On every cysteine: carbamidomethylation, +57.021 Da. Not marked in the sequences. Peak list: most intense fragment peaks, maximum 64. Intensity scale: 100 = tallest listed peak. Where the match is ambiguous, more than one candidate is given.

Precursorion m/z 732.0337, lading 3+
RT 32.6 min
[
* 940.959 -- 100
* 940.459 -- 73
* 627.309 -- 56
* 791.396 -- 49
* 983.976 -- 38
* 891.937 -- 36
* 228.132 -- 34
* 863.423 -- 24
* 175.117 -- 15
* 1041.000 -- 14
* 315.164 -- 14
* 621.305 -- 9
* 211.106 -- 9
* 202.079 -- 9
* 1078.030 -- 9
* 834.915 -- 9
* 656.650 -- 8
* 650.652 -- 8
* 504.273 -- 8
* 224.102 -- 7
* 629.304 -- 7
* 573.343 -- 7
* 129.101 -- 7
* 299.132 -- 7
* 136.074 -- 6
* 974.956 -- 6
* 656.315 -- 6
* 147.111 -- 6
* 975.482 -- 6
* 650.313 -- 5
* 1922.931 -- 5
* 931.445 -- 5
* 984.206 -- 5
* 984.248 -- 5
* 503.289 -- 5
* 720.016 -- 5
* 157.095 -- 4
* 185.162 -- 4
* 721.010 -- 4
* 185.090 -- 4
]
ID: INSPGGSPVQSGYVYDEIRR - high
PTMs: none
Elemental formula: C95H148N28O32
Precursor mass error: -1.0 ppm
Matched intensity: 85%
Bond coverage: 10 of 19
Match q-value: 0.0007
Observed mass: 2193.079 Da
Peaks accounted for: 136.074 Imm-Y; 157.095 int(SP-CO); 175.117 y1+; 185.090 int(SP); 202.079 int(NS); 211.106 b2-NH3+; 228.132 b2+; 299.132 int(NSP); 315.164 b3+; 573.343 y4+; 627.309 y17+++; 629.304 y10++; 656.315 y18+++; 656.650 y18+++ M+1; 791.396 y13++; 834.915 y14++; 863.423 y15++; 891.937 y16++; 931.445 y17-H2O++; 940.459 y17++; 940.959 y17++ M+1; 974.956 y18-H2O++; 983.976 y18++; 1041.000 y19++

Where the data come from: Digestion enzyme: trypsin. Note that the data were acquired on Orbitrap Exploris 480 with HCD fragmentation.